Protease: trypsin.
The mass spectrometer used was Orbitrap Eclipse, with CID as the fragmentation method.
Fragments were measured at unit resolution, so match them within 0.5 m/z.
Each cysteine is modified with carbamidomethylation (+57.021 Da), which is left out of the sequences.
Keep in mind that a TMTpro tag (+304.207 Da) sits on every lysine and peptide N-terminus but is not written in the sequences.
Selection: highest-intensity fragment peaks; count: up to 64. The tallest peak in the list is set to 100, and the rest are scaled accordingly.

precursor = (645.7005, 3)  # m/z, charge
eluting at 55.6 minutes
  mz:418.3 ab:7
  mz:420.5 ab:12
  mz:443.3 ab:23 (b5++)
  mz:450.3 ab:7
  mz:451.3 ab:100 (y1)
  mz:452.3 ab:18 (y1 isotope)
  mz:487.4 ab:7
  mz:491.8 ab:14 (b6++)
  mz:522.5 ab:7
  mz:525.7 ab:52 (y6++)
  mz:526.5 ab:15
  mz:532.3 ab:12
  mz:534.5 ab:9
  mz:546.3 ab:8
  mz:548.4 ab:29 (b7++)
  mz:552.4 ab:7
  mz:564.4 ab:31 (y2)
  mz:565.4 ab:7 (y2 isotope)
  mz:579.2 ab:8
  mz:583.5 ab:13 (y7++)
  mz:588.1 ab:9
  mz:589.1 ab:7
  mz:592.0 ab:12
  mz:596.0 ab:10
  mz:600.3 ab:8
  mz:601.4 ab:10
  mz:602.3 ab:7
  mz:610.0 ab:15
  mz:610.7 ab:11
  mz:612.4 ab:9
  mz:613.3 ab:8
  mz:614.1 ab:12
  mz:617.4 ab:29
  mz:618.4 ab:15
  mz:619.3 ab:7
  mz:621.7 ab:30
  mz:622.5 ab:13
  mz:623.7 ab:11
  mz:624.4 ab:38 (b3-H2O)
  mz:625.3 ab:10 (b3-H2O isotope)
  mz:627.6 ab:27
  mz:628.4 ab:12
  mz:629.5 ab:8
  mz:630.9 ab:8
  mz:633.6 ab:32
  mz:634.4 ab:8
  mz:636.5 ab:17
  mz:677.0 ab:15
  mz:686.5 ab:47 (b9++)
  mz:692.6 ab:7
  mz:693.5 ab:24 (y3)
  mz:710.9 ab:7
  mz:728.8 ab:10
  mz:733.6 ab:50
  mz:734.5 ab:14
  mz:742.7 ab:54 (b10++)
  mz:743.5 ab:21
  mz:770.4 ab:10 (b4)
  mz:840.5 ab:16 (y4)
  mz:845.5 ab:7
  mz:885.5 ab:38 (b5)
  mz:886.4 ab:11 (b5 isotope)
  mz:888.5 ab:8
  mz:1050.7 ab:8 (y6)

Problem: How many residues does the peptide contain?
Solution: Residue count: 11.

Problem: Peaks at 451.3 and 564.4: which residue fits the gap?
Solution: Difference 113.1, in line with leucine or isoleucine (L/I) (residue mass 113.1).

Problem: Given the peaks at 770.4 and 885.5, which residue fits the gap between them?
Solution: Peak-to-peak difference 115.1; matches aspartate (D), residue mass 115.0.

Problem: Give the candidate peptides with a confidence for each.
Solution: HTVQDPLM[Oxidation]ELK (secure, 99%)

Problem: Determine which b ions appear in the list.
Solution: b4, b5, b6, b7, b9 and b10.

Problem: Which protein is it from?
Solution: Dystonin (DST, Q03001), residues 6345 to 6355.

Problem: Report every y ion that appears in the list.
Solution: y1, y2, y3, y4, y6 and y7.

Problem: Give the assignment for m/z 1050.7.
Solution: What appears at m/z 1050.7 is y6, namely the last 6 residues (PLMELK), charge 1+.